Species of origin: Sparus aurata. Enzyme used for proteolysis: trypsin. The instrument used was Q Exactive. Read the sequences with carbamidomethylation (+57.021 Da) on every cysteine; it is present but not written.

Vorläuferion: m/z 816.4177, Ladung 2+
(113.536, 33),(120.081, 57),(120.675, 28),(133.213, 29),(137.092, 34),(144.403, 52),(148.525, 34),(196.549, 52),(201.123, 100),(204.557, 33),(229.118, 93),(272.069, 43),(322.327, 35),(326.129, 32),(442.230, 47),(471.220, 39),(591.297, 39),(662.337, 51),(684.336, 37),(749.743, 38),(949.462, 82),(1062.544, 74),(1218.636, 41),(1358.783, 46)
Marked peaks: [(591.297, "y5"), (662.337, "y6 +A"), (949.462, "y8 +TW"), (1062.544, "y9 +L"), (1218.636, "y11 +GV"), (229.118, "b2 +DL"), (471.220, "b5 +ANG"), (201.123, "a2")]
Peptide call: DLANGVLTWAEVESK
Estimated confidence: near certain
PTMs: none
Calculated mass: 1630.8203 Da
Error: +0.4 ppm
Share of listed intensity explained: 45%
Backbone bonds with an ion: 7 of 14
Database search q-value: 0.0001
From protein: Glycine--tRNA ligase (GARS1, A0A671WH87)
Location: 728-742
Neutral mass: 1630.821 Da